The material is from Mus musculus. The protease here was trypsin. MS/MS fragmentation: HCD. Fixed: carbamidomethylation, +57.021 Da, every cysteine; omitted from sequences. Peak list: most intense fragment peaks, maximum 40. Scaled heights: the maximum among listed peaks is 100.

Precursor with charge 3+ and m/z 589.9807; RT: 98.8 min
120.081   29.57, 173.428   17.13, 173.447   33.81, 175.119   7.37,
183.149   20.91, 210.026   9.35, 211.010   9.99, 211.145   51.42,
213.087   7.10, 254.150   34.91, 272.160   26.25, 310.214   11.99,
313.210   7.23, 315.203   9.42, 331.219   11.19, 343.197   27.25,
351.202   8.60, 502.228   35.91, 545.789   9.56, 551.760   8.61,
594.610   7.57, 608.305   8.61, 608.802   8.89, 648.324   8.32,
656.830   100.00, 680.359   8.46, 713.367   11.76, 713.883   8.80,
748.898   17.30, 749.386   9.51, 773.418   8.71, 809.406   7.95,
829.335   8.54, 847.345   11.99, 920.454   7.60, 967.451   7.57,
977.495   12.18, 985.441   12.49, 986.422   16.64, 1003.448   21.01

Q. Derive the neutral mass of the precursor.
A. Take the m/z, subtract 1.00728, multiply what remains by 3, and you get 1766.920 Da.

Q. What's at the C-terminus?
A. The residue is arginine (R).

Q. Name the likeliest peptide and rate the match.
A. ASLAIPLVPESEDDRR (almost certain, 99%)

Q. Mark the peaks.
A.
175.119	y1
183.149	internal IP-CO
211.145	internal IP
254.150	b3-H2O
272.160	b3
310.214	internal PLV
313.210	y2-H2O
315.203	a4
331.219	y2
343.197	b4
502.228	y8²⁺
551.760	y9²⁺
608.305	y10²⁺
608.802	y10²⁺ M+1
648.324	y11-NH3²⁺
656.830	y11²⁺
713.367	y12²⁺
748.898	y13²⁺
985.441	y8-H2O
986.422	y8-NH3
1003.448	y8

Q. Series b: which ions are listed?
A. b3 and b4.